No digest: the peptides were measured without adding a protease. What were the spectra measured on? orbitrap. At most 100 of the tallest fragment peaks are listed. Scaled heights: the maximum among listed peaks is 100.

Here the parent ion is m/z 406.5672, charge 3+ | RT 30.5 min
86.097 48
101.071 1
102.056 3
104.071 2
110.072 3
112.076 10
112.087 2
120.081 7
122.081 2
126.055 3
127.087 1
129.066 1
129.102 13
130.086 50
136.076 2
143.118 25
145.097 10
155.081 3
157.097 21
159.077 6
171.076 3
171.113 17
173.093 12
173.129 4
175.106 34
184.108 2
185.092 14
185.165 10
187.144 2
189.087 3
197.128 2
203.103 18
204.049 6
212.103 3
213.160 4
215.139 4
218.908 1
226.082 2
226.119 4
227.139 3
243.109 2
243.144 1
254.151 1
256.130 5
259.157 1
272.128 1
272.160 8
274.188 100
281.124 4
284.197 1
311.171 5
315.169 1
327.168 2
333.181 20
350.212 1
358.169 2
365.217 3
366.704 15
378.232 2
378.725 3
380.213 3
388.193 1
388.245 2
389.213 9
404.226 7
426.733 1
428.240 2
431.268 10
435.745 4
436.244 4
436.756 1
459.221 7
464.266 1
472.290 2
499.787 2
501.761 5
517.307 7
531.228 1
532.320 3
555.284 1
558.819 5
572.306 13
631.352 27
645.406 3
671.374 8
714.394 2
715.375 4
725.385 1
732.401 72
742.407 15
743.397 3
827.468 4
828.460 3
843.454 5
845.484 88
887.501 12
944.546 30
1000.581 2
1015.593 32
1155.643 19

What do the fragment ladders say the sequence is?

The precursor has m/z 406.5672 and charge 3+, which gives a neutral mass of 1216.680 Da.

y series read C-terminus first; origin at water plus a proton (19.018):
y2 274.188: +255.170 = a gap that could be R + V
y3 389.213: +115.025 = D
y4 517.307: +128.094 = K
y5 631.352: +114.045 = N
y6 732.401: +101.049 = T
y7 845.484: +113.083 = L/I
y8 944.546: +99.062 = V
y9 1015.593: +71.047 = A
Last y ion to MH+: 202.09 = a gap that could be A + M, or C + V, or T + T

Reading, N- to C-terminus: <202.09>AVLTNKD<255.170> (unresolved stretches are given as masses). L is written for L/I.

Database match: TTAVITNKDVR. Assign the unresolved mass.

TT weighs 202.095, for the gap of 202.09.
VR weighs 255.170, for the gap of 255.170.
Whole peptide: calculated 1216.678 Da, measured 1216.680.

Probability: 0.99
Peak annotations: y2 274.188, y3 389.213, y4 517.307, y4^2 259.157, y5 631.352, y6 732.401, y6^2 366.704, y7 845.484, y8 944.546, y9 1015.593, y10^2 558.819, b2 203.103, y6-H2O 714.394, y6-NH3 715.375, y7-H2O 827.468, y7-NH3 828.460, y8-NH3^2 464.266, y9-NH3^2 499.787, b2-H2O 185.092, b3-H2O 256.130, a2 175.106, internal AV-CO 143.118, internal TA-CO 145.097, internal TA-H2O 155.081, internal AV 171.113, internal TA 173.093, internal VI-CO 185.165, internal IT-CO 187.144, internal IT-H2O 197.128, internal VI 213.160, internal IT 215.139, internal NK 243.144, internal TAV-H2O 254.151, internal TAV 272.160, internal AVI 284.197, internal TNKD 459.221, immonium L/I 86.097, immonium R-NH3 112.087